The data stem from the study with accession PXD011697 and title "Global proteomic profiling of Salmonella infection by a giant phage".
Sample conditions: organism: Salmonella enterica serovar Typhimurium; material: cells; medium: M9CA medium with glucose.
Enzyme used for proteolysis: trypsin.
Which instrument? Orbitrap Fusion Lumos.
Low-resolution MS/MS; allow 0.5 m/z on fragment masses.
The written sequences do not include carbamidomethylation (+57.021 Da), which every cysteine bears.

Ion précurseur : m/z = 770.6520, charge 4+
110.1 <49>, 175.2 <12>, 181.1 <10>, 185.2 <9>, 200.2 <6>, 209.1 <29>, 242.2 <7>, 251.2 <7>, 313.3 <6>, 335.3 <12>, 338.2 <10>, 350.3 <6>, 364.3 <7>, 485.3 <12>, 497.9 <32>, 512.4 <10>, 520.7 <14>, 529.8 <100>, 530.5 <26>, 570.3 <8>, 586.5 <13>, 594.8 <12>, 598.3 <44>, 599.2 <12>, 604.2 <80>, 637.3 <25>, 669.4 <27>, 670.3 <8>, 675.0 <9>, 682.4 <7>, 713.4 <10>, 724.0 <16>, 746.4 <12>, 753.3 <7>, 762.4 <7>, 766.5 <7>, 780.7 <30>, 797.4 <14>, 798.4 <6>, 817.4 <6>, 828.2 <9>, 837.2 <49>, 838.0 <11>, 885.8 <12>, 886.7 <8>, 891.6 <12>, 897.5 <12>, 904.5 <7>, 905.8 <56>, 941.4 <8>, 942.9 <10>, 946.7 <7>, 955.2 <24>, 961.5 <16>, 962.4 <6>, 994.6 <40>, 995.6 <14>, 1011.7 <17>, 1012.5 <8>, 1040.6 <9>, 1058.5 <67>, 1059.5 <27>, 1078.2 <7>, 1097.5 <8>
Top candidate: HAEFLAQQDGVIHLLHVLPGSASM[Oxidation]SLHR
Confidence in the match: firm, 99%
Close rivals: none
Modified residues: oxidation on M24
Chemical formula: C136H215N41O39S
Error: -1.1 ppm
Share of listed intensity explained: 77%
Cleavages seen: 20 of 27
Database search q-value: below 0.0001
Observed mass: 3078.579 Da
Peak labels:
immonium H: 110.1
y(1): 175.2
a(2): 181.1
b(2): 209.1
b(6)(2+): 335.3
b(3): 338.2
b(4): 485.3
y(4): 512.4
b(9)(2+) or b(14)(3+): 520.7
y(10)(2+): 529.8
a(5): 570.3
y(11)(2+): 586.5
b(5): 598.3
b(5)+i: 599.2
b(16)(3+): 604.2
b(17)(3+): 637.3
b(6): 669.4
b(6)+i: 670.3
b(18)(3+) or y(19)-H2O(3+): 675.0
b(13)(2+): 724.0
y(6): 746.4
precursor-H2O(4+): 766.5
b(14)(2+): 780.7
b(7): 797.4
b(7)+i: 798.4
y(23)(3+) or b(15)-H2O(2+): 828.2
b(15)(2+): 837.2
b(25)(3+) or y(16)(2+): 885.8
a(8): 897.5
y(8): 904.5
b(16)(2+): 905.8
y(17)(2+): 942.9
b(17)(2+): 955.2
y(9): 961.5
y(9)+i: 962.4
b(18)(2+) or y(19)-H2O(2+): 1011.7
b(9) or y(10)-H2O: 1040.6
y(10): 1058.5
y(10)+i: 1059.5
y(20)(2+): 1078.2
b(10): 1097.5